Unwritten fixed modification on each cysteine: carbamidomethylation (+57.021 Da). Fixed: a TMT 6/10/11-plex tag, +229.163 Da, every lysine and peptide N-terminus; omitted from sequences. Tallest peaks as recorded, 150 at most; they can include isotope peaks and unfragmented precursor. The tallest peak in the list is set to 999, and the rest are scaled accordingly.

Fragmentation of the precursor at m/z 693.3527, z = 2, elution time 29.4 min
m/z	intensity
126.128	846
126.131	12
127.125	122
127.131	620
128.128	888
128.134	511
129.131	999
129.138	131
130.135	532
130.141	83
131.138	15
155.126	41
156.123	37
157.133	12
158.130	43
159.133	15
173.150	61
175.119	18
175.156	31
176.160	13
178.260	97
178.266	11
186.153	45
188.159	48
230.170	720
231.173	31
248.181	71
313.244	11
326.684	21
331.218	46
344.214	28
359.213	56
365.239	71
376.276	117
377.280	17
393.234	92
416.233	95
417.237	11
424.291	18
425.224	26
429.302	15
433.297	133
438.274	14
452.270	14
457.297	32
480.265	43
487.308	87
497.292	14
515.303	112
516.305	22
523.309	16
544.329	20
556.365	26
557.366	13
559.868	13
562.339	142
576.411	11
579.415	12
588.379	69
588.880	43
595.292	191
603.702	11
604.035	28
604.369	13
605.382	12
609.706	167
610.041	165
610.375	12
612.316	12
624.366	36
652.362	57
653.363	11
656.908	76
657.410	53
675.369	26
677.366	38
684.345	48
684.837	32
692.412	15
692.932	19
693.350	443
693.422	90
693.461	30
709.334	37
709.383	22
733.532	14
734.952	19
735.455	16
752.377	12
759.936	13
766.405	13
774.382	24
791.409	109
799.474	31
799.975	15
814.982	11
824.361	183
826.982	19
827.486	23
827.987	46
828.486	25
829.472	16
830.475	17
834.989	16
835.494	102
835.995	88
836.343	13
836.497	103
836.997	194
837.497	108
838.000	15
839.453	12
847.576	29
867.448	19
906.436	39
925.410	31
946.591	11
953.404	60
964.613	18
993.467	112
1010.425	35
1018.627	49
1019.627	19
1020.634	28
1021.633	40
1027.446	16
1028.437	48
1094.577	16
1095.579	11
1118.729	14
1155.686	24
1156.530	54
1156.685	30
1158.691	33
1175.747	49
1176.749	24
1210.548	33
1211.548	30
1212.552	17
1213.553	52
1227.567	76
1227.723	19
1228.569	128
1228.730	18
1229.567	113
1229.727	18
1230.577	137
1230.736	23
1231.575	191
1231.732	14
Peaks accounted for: [(129.13, "tag reporter"), (128.13, "tag reporter"), (126.13, "tag reporter"), (230.17, "cleaved tag"), (127.13, "tag reporter"), (130.14, "tag reporter"), (128.13, "tag reporter"), (693.35, "p++"), (595.29, "b3"), (824.36, "b5"), (562.34, "y3"), (433.30, "y2"), (129.14, "tag reporter"), (127.13, "tag reporter"), (376.28, "y1"), (993.47, "y7"), (791.41, "y5"), (393.23, "b1"), (130.14, "tag reporter"), (365.24, "a1"), (953.40, "b6"), (684.35, "p-H2O++"), (480.27, "b2"), (906.44, "y6"), (677.37, "y4"), (709.33, "b4"), (1010.43, "b7"), (684.84, "p-NH3++"), (925.41, "a6"), (231.17, "cleaved tag isotope"), (774.38, "y5-NH3"), (544.33, "y3-H2O"), (377.28, "y1 isotope"), (131.14, "tag reporter"), (452.27, "a2"), (126.13, "tag reporter")]
Shortlist:
1. YSDNDEGK	99%
Chemical formula: C53[13C]8H94N12[15N]2O22
Calculated mass: 1384.6876 Da
Error: +2.3 ppm
Share of listed intensity explained: 62%
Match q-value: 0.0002
Measured neutral mass: 1384.691 Da

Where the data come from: The material is from Cricetulus griseus. Protease used: trypsin. Measured on Orbitrap Fusion Lumos (HCD).